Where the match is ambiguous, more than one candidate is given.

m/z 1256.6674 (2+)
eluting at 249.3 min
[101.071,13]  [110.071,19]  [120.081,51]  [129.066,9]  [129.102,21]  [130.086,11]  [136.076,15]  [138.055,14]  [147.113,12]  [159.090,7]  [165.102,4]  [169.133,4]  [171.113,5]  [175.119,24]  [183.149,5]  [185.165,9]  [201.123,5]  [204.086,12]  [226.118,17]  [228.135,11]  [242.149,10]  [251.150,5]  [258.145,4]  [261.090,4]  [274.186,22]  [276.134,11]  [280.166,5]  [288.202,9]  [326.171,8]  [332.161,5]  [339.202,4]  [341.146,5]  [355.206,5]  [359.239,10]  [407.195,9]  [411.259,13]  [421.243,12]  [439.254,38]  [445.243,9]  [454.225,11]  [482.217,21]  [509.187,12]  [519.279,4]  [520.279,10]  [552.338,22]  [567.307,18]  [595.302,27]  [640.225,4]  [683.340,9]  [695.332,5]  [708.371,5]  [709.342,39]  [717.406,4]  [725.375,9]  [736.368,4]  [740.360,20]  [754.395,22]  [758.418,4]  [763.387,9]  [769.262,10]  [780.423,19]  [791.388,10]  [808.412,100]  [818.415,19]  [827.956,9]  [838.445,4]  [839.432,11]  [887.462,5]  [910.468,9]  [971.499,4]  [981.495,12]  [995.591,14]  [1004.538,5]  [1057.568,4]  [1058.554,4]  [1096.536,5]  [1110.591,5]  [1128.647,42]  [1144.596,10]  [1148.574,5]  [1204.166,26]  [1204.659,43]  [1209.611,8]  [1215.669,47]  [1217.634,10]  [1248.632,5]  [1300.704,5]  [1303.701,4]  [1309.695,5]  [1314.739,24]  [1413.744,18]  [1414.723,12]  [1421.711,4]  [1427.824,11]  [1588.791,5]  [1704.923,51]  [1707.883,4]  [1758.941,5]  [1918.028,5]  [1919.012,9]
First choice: ALC(+57.02)HLNVPVTVVLDAAVGYIMEK
Chance of being right: 99%
Elemental formula: C113H186N28O32S2
Mass error: -1.1 ppm
Bonds covered: 16 of 22
Taxon: Homo sapiens
Peak identities: H immonium 110.071 | y1-H2O 129.102 | y1-NH3 130.086 | Y immonium 136.076 | y1 147.113 | int. AVG 228.135 | int. AAV 242.149 | y2-H2O 258.145 | y3 407.195 | a4 454.225 | b4 482.217 | y4 520.279 | a5 567.307 | b5 595.302 | y5 683.340 | b6 709.342 | y6 740.360 | b7-NH3 791.388 | b7 808.412 | y7 839.432 | b8-H2O 887.462 | y8 910.468 | y9 981.495 | b9 1004.538 | y10 1096.536 | b21-NH3++ 1110.591 | b11 1204.659 | y11 1209.611 | b12 1303.701 | y16 1704.923 | y18 1918.028

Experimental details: The sample originates from Homo sapiens. Conditions of this sample: material: cell line; strain: OVCA433. Enzyme used for proteolysis: trypsin. Fragmentation | HCD.